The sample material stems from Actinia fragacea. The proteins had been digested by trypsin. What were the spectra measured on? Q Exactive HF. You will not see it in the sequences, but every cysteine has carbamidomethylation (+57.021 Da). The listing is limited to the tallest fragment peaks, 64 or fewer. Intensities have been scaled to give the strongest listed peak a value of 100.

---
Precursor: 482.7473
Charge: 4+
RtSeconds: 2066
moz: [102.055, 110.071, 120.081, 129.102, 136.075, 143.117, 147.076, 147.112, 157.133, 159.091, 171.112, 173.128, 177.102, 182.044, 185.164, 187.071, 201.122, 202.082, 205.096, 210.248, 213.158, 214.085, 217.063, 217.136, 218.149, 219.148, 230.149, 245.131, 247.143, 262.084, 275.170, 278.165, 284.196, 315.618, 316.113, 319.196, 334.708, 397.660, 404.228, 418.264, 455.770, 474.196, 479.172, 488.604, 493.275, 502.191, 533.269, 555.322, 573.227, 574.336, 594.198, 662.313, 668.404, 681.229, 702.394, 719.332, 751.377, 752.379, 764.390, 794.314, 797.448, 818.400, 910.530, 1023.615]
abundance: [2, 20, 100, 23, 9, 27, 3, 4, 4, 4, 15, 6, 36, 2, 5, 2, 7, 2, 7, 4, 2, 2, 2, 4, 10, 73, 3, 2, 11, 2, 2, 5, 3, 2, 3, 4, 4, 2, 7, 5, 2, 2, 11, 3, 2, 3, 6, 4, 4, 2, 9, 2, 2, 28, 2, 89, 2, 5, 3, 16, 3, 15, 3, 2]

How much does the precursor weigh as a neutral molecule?
The calculation (m/z − 1.00728) × 4 returns 1926.960 Da.

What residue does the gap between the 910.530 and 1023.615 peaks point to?
The spacing comes out at 113.085. That corresponds to leucine or isoleucine (L/I), residue mass 113.084.

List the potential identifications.
GFM(+15.99)NSSGHAILEIHVTKA, 99%

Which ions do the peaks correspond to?
imm E at 102.055, imm H at 110.071, imm F at 120.081, a2 at 177.102, y2-NH3 at 201.122, b2 at 205.096, y2 at 218.149, y5²⁺ at 278.165, y3 at 319.196, y6²⁺ at 334.708, y4 at 418.264, y8²⁺ at 455.770, internal LEIH at 493.275, y5 at 555.322, y6 at 668.404, y7 at 797.448, y8 at 910.530, y9 at 1023.615

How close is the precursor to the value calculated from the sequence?
That is an error of -1.1 ppm, since the calculated m/z is 482.7478.

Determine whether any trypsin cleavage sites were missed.
n = 1; after K17.

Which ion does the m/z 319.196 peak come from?
The signal at m/z 319.196 is annotated y3: the last 3 residues (TKA), charge 1+.

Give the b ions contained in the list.
b2.